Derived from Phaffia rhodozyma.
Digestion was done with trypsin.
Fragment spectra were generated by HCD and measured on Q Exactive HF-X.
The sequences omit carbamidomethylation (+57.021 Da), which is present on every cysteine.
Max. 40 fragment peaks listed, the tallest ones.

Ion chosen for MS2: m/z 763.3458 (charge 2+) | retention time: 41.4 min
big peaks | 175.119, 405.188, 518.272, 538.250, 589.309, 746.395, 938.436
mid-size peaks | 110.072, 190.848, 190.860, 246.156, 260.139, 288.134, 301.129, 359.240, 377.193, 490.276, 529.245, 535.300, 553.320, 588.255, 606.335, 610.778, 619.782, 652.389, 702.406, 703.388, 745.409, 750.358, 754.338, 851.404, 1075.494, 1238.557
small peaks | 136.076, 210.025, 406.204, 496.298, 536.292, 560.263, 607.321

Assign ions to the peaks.
175.119 -> y1, 406.204 -> y4, 750.358 -> y7, 851.404 -> y8, 938.436 -> y9, 1075.494 -> y10, 538.250 -> y10++, 1238.557 -> y11, 619.782 -> y11++, 288.134 -> b2, 588.255 -> b4, 529.245 -> y10-H2O++, 610.778 -> y11-H2O++, 260.139 -> a2, 560.263 -> a4, 754.338 -> precursor-H2O++, 301.129 -> int YH, 110.072 -> imm. H, 136.076 -> imm. Y

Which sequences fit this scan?
TWYHSTCLASSGR (very high)

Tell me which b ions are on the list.
b2 and b4.

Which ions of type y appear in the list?
y1, y4, y7, y8, y9, y10 and y11.